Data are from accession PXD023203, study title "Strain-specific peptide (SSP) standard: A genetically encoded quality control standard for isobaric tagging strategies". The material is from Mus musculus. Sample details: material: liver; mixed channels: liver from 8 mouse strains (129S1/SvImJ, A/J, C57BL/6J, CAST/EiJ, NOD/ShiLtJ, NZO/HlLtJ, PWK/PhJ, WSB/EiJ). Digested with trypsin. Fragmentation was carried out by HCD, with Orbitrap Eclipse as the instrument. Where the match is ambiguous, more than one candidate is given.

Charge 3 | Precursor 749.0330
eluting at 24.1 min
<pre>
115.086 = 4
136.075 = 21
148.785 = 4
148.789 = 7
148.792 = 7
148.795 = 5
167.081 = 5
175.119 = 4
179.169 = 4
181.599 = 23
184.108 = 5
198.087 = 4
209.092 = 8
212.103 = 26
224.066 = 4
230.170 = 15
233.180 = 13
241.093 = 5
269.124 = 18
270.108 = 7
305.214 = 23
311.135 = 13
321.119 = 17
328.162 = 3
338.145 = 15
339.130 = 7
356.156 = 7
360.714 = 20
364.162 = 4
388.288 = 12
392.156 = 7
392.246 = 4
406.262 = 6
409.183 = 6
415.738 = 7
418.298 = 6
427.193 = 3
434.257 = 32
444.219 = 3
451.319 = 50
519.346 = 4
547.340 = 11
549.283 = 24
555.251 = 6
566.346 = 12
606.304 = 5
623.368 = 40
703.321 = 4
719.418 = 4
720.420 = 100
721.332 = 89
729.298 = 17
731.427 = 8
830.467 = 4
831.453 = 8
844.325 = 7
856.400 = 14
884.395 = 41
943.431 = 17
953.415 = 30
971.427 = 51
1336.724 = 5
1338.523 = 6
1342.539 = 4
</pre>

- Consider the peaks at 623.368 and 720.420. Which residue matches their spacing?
  A gap of 97.052 fits proline (P), residue mass 97.053.

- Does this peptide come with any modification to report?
  Yes, the peptide is modified: a TMTpro tag on the N-terminus and a TMTpro tag on K16.

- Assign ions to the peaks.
    451.319 y1 +K(+304.21)
  566.346 y2 +D
  623.368 y3 +G
  720.420 y4 +P
  360.714 y4^2+
  434.257 b1 +(+304.21)-E
  549.283 b2 +D
  606.304 b3 +G
  721.332 b4 +D
  884.395 b5 +Y
  971.427 b6 +S
  830.467 y5-H2O
  831.453 y5-NH3
  415.738 y5-H2O^2+
  703.321 b4-H2O
  953.415 b6-H2O
  406.262 a1
  856.400 a5
  943.431 a6
  184.108 internal PN-CO
  212.103 internal PN
  269.124 internal PNG
  270.108 internal PGD
  356.156 internal SPNG
  427.193 internal PNGSA
  555.251 internal PNGSAQ
  136.075 imm(Y)
  305.214 whole tag

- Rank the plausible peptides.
  (+304.21)-EDGDYSPNGSAQPGDK(+304.21) (prob. 0.99)

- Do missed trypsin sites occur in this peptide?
  No missed cleavages.